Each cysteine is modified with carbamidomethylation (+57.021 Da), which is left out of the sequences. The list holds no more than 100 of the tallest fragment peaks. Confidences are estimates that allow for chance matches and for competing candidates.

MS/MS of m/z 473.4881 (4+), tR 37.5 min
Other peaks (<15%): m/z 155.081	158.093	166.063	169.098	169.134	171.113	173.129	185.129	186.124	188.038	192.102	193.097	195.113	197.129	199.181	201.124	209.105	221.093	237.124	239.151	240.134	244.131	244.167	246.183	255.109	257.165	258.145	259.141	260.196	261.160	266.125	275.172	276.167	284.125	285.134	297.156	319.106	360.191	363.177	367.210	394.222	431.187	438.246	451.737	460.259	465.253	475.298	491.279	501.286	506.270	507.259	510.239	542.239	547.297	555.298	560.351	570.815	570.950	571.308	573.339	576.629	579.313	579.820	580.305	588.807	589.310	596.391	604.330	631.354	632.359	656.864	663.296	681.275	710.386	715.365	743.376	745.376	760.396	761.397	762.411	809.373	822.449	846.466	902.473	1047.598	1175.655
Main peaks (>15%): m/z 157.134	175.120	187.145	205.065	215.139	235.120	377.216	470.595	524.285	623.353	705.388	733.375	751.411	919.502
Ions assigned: {"158.093": "y1-17", "175.120": "y1", "193.097": "a2", "221.093": "b2", "259.141": "y2-17", "276.167": "y2", "297.156": "internal-PAQ", "319.106": "internal-GM[Oxidation]N", "360.191": "y3-17", "363.177": "internal-PHQ", "377.216": "y3", "394.222": "internal-HQK", "438.246": "y11^3+", "451.737": "y8-17^2+", "460.259": "y8^2+", "470.595": "y12^3+", "506.270": "y4-18", "507.259": "y4-17", "524.285": "y4", "576.629": "y15^3+", "579.820": "y10-17^2+", "623.353": "y5", "656.864": "y11^2+", "705.388": "y12^2+", "751.411": "y6", "762.411": "y13^2+", "822.449": "y7", "902.473": "y8-17", "919.502": "y8", "1047.598": "y9", "1175.655": "y10"}
Candidates:
* YGM[Oxidation]NPHQKPAQVFTTR [99%]
Modified residues: oxidation on M3
Cleavages seen: 15 of 15
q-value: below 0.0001
Precursor neutral mass: 1889.923 Da
Stretches of unproven order: none

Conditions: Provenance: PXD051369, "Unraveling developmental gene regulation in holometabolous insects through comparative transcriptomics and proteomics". This one is from Bombyx mori. Sample conditions: material: whole animal; time: pupa, day 3 post-pupation; stage: pupa. Proteins were proteolysed with trypsin. Instrument and fragmentation method: Orbitrap Exploris 480, HCD.